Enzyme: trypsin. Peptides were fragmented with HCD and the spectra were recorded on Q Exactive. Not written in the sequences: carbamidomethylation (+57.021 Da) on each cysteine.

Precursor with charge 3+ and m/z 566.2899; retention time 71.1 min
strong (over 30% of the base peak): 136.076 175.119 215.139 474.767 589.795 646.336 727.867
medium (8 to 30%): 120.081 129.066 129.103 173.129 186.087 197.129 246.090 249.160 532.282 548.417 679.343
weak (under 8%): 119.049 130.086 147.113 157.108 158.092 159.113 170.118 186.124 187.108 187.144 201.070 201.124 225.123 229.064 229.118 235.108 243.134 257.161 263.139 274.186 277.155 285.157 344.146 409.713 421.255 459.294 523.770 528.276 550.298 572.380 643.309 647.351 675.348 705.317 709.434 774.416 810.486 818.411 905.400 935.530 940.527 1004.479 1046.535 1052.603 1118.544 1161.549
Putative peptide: EIYIDDLREEFVR, 99%
Mods: none | Chemical formula: C76H117N19O25 | Precursor mass error: +0.6 ppm | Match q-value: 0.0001
Fragment assignments: 120.081 [immonium F], 136.076 [immonium Y], 157.108 [y1-18], 158.092 [y1-17], 175.119 [y1], 201.124 [int. ID-28], 215.139 [a2], 225.123 [b2-18], 229.118 [int. ID], 243.134 [b2], 249.160 [int. IY-28], 257.161 [y2-17], 274.186 [y2], 277.155 [int. IY], 344.146 [int. IDD], 409.713 [y6-17^2+], 421.255 [y3], 474.767 [y7^2+], 523.770 [y8-17^2+], 528.276 [int. LREE], 532.282 [y8^2+], 550.298 [y4], 589.795 [y9^2+], 646.336 [y10^2+], 679.343 [y5], 727.867 [y11^2+], 818.411 [y6-17], 1046.535 [y8-17], 1161.549 [y9-17]